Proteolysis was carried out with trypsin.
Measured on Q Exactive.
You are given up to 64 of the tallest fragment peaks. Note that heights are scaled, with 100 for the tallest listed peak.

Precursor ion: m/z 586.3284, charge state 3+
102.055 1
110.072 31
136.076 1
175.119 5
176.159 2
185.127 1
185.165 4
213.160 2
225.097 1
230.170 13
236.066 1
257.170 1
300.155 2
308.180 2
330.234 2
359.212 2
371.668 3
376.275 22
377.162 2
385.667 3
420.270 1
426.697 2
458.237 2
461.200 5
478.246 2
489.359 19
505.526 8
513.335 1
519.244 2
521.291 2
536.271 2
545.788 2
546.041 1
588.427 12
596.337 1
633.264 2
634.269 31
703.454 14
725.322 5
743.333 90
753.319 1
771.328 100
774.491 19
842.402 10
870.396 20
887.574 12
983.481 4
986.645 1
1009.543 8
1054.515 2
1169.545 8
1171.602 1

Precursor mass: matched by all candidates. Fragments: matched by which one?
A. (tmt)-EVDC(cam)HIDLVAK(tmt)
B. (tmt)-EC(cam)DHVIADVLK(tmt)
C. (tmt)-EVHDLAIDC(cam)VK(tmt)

(B)
b and y ions matched to peaks: 7 for A, 15 for B and 2 for C.

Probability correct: 0.99
Matched peaks:
102.06: imm. E
110.07: imm. H
185.13: internal-IA
185.17: internal-VI-CO
213.16: internal-VI
230.17: tag ion
300.16: internal-IAD
359.21: b1+
376.28: y1+
377.16: b4-H2O++
426.70: b5-H2O++
489.36: y2+
519.24: b2+
588.43: y3+
634.27: b3+
703.45: y4+
743.33: a4+
753.32: b4-H2O+
771.33: b4+
774.49: y5+
842.40: a5+
870.40: b5+
887.57: y6+
983.48: b6+
986.65: y7+
1054.52: b7+
1169.55: b8+